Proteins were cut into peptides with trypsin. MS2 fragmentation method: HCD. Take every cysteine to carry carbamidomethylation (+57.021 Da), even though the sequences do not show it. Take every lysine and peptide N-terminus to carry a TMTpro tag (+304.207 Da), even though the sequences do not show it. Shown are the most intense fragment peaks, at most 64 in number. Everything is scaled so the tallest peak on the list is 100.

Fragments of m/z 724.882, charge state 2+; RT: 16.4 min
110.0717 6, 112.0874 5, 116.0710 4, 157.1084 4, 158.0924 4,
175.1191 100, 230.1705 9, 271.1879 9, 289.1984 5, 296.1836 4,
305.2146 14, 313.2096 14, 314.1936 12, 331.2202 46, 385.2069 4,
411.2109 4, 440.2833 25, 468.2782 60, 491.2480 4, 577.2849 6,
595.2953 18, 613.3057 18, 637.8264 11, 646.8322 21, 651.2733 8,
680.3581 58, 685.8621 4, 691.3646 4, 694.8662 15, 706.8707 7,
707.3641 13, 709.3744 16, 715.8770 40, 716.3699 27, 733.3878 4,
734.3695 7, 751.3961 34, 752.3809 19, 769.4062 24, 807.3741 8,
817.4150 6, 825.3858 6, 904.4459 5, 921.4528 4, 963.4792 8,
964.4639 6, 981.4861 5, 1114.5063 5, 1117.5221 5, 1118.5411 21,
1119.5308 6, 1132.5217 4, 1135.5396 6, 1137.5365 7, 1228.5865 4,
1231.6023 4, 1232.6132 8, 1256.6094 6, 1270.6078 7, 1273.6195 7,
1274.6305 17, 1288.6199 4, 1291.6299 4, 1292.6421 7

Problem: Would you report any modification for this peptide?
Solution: No, there is none to report.

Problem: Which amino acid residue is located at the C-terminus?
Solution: R, that is, arginine.

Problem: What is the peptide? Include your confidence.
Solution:
* YPDHSVDRR (0.98)

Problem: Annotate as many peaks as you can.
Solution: 110.0717 = immonium H; 112.0874 = immonium R-NH3; 157.1084 = y1-H2O; 158.0924 = y1-NH3; 175.1191 = y1; 305.2146 = tag ion; 313.2096 = y2-H2O; 314.1936 = y2-NH3; 331.2202 = y2; 385.2069 = y6++; 440.2833 = a1; 468.2782 = b1; 491.2480 = y8++; 637.8264 = b8++; 651.2733 = int PDHSVD; 680.3581 = b3; 715.8770 = prec-H2O++; 716.3699 = prec-NH3++; 751.3961 = y6-H2O; 752.3809 = y6-NH3; 769.4062 = y6; 817.4150 = b4; 904.4459 = b5; 963.4792 = y8-H2O; 964.4639 = y8-NH3; 981.4861 = y8; 1118.5411 = b7

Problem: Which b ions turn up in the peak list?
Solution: b1, b3, b4, b5, b7 and b8.

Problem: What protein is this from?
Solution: Scaffold attachment factor B1 (SAFB, Q15424, Homo sapiens), residues 757 to 765.

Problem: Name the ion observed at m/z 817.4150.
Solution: For m/z 817.4150, the assignment is b4: the first 4 residues (YPDH), charge 1+.